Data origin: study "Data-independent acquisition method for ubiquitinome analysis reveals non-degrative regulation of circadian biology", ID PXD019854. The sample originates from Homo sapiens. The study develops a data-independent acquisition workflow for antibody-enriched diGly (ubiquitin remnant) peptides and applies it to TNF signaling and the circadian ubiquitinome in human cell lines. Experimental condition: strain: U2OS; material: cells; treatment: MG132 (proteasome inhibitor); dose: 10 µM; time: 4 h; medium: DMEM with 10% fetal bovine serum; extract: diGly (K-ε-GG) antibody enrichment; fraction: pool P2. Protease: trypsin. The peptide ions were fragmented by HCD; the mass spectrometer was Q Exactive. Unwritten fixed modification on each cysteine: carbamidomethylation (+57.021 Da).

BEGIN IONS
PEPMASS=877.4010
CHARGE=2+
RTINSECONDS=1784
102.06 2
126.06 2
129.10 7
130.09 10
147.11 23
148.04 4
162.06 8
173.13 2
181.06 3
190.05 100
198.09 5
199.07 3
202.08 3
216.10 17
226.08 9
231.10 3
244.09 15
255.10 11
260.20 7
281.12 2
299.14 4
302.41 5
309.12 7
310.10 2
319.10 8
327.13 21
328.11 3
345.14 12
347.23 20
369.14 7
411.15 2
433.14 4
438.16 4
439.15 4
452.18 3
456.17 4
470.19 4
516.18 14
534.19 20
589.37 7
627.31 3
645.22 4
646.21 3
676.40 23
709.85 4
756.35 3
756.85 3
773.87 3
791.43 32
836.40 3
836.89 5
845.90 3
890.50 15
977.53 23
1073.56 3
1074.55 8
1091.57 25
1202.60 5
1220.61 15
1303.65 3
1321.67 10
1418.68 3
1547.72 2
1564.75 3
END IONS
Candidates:
* (ac)-M(ox)ENTENSVDSK(gg)SIK (secure, 99%)
Formula: C69H116N20O31S
Mass error: +2.2 ppm
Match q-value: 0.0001
Protein match: Caspase-3 (CASP3, P42574)
Location: 1-14
Taxon: Homo sapiens
Observed mass: 1752.787 Da
Ion assignments: imm. E = 102.06, y1-H2O = 129.10, y1-NH3 = 130.09, y1 = 147.11, a1 = 162.06, b1 = 190.05, int. NT-H2O = 198.09, int. NS = 202.08, int. NT = 216.10, int. EN-H2O = 226.08, int. TE = 231.10, int. EN = 244.09, b2-CH4SO = 255.10, y2 = 260.20, b2 = 319.10, int. ENT-H2O = 327.13, int. ENT = 345.14, y3 = 347.23, b3-CH4SO = 369.14, b3 = 433.14, b4-CH4SO = 470.19, b4-H2O = 516.18, b4 = 534.19, y4 = 589.37, b5-H2O = 645.22, b5-NH3 = 646.21, y5 = 676.40, y12-NH3²⁺ = 709.85, y13-H2O²⁺ = 773.87, y6 = 791.43, y7 = 890.50, y8 = 977.53, y9-H2O = 1073.56, y9-NH3 = 1074.55, y9 = 1091.57, y10-H2O = 1202.60, y10 = 1220.61, y11-H2O = 1303.65, y11 = 1321.67, y12-NH3 = 1418.68, y13-NH3 = 1547.72, y13 = 1564.75